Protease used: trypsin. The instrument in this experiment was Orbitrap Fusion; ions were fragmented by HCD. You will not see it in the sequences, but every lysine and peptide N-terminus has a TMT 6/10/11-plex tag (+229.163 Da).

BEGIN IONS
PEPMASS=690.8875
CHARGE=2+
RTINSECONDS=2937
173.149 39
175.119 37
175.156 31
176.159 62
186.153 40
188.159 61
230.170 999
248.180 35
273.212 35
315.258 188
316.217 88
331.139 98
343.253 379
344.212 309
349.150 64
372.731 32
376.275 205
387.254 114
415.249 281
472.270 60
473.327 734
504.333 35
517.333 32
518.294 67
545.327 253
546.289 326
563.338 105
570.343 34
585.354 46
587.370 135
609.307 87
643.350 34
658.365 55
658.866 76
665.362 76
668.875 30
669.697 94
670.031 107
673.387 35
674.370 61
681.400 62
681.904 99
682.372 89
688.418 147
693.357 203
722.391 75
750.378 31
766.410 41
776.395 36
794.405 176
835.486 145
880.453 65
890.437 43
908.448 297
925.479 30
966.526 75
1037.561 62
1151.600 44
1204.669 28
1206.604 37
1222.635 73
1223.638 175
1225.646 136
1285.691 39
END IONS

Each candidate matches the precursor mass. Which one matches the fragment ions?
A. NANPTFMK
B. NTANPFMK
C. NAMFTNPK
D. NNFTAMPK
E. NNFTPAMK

Candidate C: NAMFTNPK. A count of matched b and y ions gives 5 for A, 3 for B, 13 for C, 5 for D and 3 for E.

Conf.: 0.99
Fragment annotation:
  230.17 intact tag
  473.33 y2
  546.29 b3
  344.21 b1
  908.45 b6
  415.25 b2
  376.28 y1
  693.36 b4
  794.41 b5
  688.42 y4
  835.49 y5
  587.37 y3
  387.25 a2
  682.37 p-NH3++
  316.22 a1
  665.36 a4
  966.53 y6
  518.29 a3
  880.45 a6
  1037.56 y7
  890.44 b6-H2O
  766.41 a5
  776.40 b5-H2O
  570.34 y3-NH3